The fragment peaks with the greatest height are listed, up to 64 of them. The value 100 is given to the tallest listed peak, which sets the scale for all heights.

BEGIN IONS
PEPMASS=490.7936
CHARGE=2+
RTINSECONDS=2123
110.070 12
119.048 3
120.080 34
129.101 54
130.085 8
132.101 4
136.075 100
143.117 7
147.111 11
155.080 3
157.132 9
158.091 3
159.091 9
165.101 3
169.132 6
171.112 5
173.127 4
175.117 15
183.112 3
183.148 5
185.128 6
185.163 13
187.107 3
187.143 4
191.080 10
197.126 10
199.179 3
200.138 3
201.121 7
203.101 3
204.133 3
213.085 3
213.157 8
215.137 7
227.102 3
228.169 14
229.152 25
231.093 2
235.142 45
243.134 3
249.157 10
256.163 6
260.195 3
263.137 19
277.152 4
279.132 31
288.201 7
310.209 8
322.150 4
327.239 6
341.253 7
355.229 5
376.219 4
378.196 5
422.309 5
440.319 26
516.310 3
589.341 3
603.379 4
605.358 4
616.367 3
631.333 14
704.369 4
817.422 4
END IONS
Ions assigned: none made
Putative peptide: not identified

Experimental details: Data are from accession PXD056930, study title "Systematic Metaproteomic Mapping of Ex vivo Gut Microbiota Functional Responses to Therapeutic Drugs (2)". Conditions of this sample: organism: human gut metagenome; material: feces (ex vivo cultured gut microbiota). The proteins were cleaved with trypsin. Fragmentation: HCD; instrument: Orbitrap Exploris 480.